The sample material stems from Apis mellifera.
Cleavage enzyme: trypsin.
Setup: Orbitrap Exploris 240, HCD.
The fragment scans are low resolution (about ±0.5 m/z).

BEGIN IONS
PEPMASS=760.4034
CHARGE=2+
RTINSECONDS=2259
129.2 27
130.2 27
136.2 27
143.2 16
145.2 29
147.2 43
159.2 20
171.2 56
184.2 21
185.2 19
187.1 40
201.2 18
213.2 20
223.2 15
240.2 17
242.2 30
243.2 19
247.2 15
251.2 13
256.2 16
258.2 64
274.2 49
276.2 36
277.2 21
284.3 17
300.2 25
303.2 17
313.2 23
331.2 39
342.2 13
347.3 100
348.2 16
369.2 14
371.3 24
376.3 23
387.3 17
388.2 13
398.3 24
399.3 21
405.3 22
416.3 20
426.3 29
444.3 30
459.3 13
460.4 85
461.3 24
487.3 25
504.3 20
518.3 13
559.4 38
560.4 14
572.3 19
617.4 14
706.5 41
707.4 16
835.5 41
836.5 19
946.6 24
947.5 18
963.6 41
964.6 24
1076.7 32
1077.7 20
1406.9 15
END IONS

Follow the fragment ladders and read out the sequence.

A precursor at m/z 760.4034 with charge 2+ means a neutral mass of 1518.792 Da.

y ladder (C-terminus first), start = water + proton (19.018):
y1 147.2: +128.2 = K/Q
y2 276.2: +129.0 = E
y3 347.3: +71.1 = A
y4 460.4: +113.1 = L/I
y5 559.4: +99.0 = V
y6 706.5: +147.1 = F
y7 835.5: +129.0 = E
y8 963.6: +128.1 = K/Q
y9 1076.7: +113.1 = L/I
y(n) 1406.9: +330.2 = unidentified residues
Delta (MH+ - last y): 112.9 = L/I

In the b series, reading runs from the N-terminus and begins at a proton (1.007):
b2 171.2: +170.2 = a gap (could be A + V, or G + L/I, in either order)
b3 258.2: +87.0 = S
b(n) 444.3: +186.1 = a gap (could be W, or A + D, or E + G, or S + V, in either order)

The complement of y 1406.9 lies 57.3 from b 171.2: G

These singly charged ions give only part of the sequence: LGS(186.1 Da)L(K/Q)EFVLAE(K/Q). Read L as L or I.

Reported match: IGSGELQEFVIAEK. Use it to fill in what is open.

- GE: calculated 186.064, observed 186.1
Peptide mass: 1518.793 Da (calculated).

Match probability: 99%
Fragment ions: {"y3": 347.3, "y4": 460.4, "b3": 258.2, "b2": 171.2, "y1": 147.2, "y7": 835.5, "y8": 963.6, "y6": 706.5, "y5": 559.4, "y2": 276.2, "y9": 1076.7, "b5": 444.3, "b5-H2O": 426.3, "y1-H2O": 129.2, "y1-NH3": 130.2, "y4 M+1": 461.3, "y8-NH3": 946.6, "y8 M+1": 964.6, "a5": 416.3, "y9 M+1": 1077.7, "y7 M+1": 836.5, "y8-NH3 M+1": 947.5, "b3-H2O": 240.2, "y6 M+1": 707.4, "a2": 143.2, "y13": 1406.9, "y5 M+1": 560.4}